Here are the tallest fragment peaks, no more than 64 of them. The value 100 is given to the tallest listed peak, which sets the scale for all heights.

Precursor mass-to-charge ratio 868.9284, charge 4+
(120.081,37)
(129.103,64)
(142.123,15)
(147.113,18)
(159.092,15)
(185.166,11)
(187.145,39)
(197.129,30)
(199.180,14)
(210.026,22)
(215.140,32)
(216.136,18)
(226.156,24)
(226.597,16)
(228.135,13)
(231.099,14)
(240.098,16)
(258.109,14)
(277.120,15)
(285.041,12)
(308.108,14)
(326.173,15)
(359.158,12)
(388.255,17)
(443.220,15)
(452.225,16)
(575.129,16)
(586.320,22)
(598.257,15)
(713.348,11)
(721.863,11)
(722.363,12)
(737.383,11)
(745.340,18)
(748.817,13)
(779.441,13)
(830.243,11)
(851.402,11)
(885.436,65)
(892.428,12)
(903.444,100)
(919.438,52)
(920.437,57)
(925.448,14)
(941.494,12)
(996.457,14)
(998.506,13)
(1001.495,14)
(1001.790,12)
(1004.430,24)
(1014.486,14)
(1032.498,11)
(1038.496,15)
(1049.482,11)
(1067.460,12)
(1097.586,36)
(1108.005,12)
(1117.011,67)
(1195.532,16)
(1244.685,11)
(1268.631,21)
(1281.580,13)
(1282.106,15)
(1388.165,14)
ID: ITEQAGVVLTLDPKPIEGDWN(deam)GAGC(cam)HTNYSTK, 0.85 or another sequence or form, 0.15
Modified residues: deamidation on N21 and carbamidomethylation on C25
Matched intensity: 33%
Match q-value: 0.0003
Observed mass: 3471.684 Da
Stretches of unproven order: I1-T2, E3-V7, T10-D12, P13-K14, P15-D19, W20-N21, G22-A23, G24-H26, T27-T31
Peak labels: 129.10 -> y1-H2O; 147.11 -> y1; 159.09 -> y3-H2O^2; 187.15 -> a2; 197.13 -> b2-H2O; 215.14 -> b2; 228.14 -> internal-AGV; 326.17 -> b3-H2O; 359.16 -> internal-TEQ; 598.26 -> y11^2; 713.35 -> y6; 748.82 -> y13^2; 892.43 -> y24^3; 925.45 -> y25^3; 1004.43 -> y18^2; 1067.46 -> y9; 1108.01 -> y20-H2O^2; 1117.01 -> y20^2; 1195.53 -> y11; 1281.58 -> y23^2

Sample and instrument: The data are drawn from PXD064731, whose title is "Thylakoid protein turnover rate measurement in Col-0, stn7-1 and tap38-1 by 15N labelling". Organism of origin: Arabidopsis thaliana. The sample: strain: Col-0; genotype: wild type; treatment: 15N metabolic labelling. Proteolysis: trypsin. MS2 spectra: HCD, acquired on Orbitrap Exploris 240.